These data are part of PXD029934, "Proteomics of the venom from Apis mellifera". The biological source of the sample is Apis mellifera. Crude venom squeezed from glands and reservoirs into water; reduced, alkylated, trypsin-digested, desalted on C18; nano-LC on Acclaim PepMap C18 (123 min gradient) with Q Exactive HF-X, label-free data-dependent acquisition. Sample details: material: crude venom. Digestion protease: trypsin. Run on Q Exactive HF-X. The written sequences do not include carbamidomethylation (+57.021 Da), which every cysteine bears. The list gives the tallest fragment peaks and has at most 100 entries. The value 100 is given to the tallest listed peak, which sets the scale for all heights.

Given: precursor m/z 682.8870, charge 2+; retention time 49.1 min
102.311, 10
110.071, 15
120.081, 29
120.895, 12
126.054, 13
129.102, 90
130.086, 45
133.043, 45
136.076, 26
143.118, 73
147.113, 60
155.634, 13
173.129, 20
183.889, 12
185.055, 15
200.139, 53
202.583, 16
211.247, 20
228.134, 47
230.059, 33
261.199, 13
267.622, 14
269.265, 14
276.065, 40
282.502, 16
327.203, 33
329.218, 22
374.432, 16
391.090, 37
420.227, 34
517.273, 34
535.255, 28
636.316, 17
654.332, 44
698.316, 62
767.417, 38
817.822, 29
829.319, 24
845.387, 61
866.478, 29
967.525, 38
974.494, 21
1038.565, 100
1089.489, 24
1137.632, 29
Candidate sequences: {"NLVATVLHPTSGR": "secure, 99%"}
Modifications: none; Formula: C59H101N19O18; Share of listed intensity explained: 35%; Backbone bonds with an ion: 8 of 12; Source protein: Aldose 1-epimerase (552086, A0A7M7SS48); Residues: 321-333; Protein's organism: Apis mellifera; Measured neutral mass: 1363.759 Da
Annotation: 110.071 H immonium | 200.139 a2 | 228.134 b2 | 327.203 b3 | 420.227 y4 | 517.273 y5 | 636.316 y6-H2O | 654.332 y6 | 767.417 y7 | 866.478 y8 | 967.525 y9 | 1038.565 y10 | 1137.632 y11